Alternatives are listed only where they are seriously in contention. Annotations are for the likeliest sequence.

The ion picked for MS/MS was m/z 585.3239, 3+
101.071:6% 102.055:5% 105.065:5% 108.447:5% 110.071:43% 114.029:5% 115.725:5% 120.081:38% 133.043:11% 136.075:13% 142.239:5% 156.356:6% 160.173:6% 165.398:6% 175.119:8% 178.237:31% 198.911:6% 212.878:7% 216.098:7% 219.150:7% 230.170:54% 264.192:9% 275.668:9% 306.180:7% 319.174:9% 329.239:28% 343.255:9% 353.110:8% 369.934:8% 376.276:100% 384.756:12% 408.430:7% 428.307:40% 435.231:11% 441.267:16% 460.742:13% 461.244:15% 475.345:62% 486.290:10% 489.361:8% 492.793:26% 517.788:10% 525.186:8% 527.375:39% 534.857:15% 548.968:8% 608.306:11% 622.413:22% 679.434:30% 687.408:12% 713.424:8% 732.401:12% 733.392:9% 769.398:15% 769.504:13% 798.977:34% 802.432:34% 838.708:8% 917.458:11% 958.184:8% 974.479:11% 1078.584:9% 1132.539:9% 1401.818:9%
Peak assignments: 376.28 = y1 +K[+229.1629] | 475.35 = y2 +V | 622.41 = y3 +F | 679.43 = y4 +G | 329.24 = b1 +[+229.1629]-V | 428.31 = b2 +V | 527.38 = b3 +V | 687.41 = b4 +C[+57.0215] | 802.43 = b5 +D | 917.46 = b6 +N[+0.9840] | 974.48 = b7 +G | 216.10 = internal-GTG | 120.08 = F immonium | 133.04 = C(cam) immonium | 230.17 = whole tag
Ranked matches:
- [+229.1629]-VVVC[+57.0215]DN[+0.9840]GTGFVK[+229.1629] (confidence 0.99)
PTMs: a TMT 6/10/11-plex tag on the N-terminus, carbamidomethylation on C4, deamidation on N6 and a TMT 6/10/11-plex tag on K12; Chemical formula: C72[13C]8H130N16[15N]2O23S; Theoretical neutral mass: 1752.9486 Da; Precursor error: +0.7 ppm; Matched intensity: 49%; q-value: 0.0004; Organism: Felis catus; Residues the ladder does not order: none

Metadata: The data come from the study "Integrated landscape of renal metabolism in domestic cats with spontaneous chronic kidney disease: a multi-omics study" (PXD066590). This one is from Felis catus. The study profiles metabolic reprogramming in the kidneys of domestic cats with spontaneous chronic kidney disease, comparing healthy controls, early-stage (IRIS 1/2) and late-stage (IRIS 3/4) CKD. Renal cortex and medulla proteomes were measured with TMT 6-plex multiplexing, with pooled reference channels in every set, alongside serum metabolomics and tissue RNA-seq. Sample conditions: material: kidney medulla. Protein digestion was performed with trypsin. Instrument: Orbitrap Fusion Lumos.